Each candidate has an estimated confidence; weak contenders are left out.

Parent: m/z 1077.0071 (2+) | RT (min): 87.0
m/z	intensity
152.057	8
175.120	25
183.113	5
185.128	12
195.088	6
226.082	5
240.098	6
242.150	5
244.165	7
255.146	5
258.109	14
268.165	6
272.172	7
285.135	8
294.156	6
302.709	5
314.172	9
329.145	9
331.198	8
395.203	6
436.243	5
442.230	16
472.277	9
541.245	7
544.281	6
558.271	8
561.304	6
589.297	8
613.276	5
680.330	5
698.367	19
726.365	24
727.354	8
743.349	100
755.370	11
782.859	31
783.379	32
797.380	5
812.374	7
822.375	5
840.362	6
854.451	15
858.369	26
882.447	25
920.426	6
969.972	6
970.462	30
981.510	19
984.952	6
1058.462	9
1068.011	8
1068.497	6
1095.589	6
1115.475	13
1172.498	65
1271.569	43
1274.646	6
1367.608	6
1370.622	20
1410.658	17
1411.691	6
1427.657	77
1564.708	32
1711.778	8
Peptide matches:
* LAEQFHGVVGGAEN(+0.98)GQYGYR - very strong
PTMs: deamidation on N14
Chemical formula: C95H137N27O31
Calculated mass: 2151.9974 Da
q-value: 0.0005
Source protein: Alkyldihydroxyacetonephosphate synthase (ads-1, O45218)
Location: 416-435
Species: Caenorhabditis elegans
Order not shown by the fragments: L1-A2, A12-E13, G15-Q16, G18-Y19
Explained peaks: y1 = 175.120; b2 = 185.128; internal-HG = 195.088; internal-EQ-H2O = 240.098; internal-EQ = 258.109; internal-FH = 285.135; internal-HGV = 294.156; b3 = 314.172; internal-AEQ = 329.145; y3 = 395.203; b4 = 442.230; y4-NH3 = 541.245; y4 = 558.271; a5 = 561.304; b5 = 589.297; a6 = 698.367; b6 = 726.365; y6 = 743.349; y15++ = 782.859; b7 = 783.379; a8 = 854.451; y7 = 858.369; b8 = 882.447; y17++ = 920.426; b9 = 981.510; y18++ = 984.952; y9 = 1058.462; prec-H2O++ = 1068.011; prec-NH3++ = 1068.497; y10 = 1115.475; y11 = 1172.498; y12 = 1271.569; y13 = 1370.622; b14 = 1410.658; y14 = 1427.657; y15 = 1564.708; y16 = 1711.778

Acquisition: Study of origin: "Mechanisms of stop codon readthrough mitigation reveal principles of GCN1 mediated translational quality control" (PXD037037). Organisms in this study: Caenorhabditis elegans and Homo sapiens. Digest: trypsin. Acquisition details: instrument Q Exactive HF, fragmentation HCD.